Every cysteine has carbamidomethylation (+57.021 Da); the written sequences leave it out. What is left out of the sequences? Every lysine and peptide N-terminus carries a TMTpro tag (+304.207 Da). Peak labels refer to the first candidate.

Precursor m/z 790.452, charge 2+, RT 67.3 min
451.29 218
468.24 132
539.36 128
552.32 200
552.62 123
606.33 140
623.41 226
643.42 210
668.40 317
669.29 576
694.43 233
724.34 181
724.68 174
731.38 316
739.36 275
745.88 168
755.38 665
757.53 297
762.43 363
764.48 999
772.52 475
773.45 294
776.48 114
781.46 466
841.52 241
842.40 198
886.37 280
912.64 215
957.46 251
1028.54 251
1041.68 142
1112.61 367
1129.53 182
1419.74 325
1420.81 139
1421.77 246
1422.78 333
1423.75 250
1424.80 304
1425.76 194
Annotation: 451.29 [y1]; 552.32 [y2]; 623.41 [y3]; 694.43 [y4]; 841.52 [y5]; 912.64 [y6]; 1041.68 [y7]; 1112.61 [y8]; 468.24 [b1]; 539.36 [b2]; 668.40 [b3]; 739.36 [b4]; 886.37 [b5]; 957.46 [b6]; 1028.54 [b7]; 1129.53 [b8]; 606.33 [y3-NH3]; 781.46 [prec-H2O²⁺]
Putative peptide: YAEAFAATK, probability 99%
Mods: only the fixed ones
Chemical formula: C61[13C]14H116N12[15N]4O20
Explained intensity: 38%
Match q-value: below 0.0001
Protein's organism: Streptomyces formicae

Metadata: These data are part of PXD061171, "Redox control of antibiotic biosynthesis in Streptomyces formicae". The sample under study is from Streptomyces formicae. Experimental condition: material: whole-cell biomass; medium: SFM agar; time: 5 days growth. The sample was digested using trypsin. Precursors were fragmented using CID; instrument: Orbitrap Eclipse. The fragment scans are low resolution (about ±0.5 m/z).